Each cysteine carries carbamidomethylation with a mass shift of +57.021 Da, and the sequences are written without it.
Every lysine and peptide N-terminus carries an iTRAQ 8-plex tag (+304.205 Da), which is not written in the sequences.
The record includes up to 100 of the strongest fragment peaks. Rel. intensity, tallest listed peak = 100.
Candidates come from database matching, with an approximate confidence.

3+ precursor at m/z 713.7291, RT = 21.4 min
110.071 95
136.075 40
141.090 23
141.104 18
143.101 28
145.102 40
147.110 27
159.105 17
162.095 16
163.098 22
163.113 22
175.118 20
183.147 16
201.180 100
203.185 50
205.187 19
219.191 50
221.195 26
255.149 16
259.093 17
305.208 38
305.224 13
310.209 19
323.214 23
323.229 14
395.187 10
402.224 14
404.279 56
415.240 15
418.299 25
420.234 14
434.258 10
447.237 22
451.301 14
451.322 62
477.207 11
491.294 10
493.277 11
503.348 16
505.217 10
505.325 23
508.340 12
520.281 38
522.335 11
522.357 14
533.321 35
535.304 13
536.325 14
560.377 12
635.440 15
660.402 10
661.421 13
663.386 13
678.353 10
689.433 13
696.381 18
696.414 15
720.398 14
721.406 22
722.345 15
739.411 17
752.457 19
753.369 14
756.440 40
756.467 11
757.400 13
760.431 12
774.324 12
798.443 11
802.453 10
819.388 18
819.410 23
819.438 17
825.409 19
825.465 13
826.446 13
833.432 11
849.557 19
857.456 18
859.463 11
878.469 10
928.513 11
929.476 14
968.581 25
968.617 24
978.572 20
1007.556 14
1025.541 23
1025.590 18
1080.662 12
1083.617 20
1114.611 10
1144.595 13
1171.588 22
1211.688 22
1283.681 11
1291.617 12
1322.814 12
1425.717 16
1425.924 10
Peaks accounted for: y1 +R 175.118, y4 +ASN 447.237, y7 +PLV 756.440, y9 +LV 968.581, y10 +N[+0.9840] 1083.617, y12 +GA 1211.688, b1 +V 404.279, b3 +MQ 663.386, b4 +G 720.398, b5 +H 857.456, b6 +A 928.513, b9 +GAN[+0.9840] 1171.588, y7-NH3 739.411, b5-H2O++ 420.234, Imm-H 110.071
Interpretation: VMQGHAGAN[+0.9840]LVPLVASNR
Posterior probability: 99%
Modifications: deamidation on N9
Explained intensity: 20%
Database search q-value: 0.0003

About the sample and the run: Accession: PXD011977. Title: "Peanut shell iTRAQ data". Species of origin: Arachis hypogaea. Cleaved with trypsin. The spectra were recorded on TripleTOF 5600.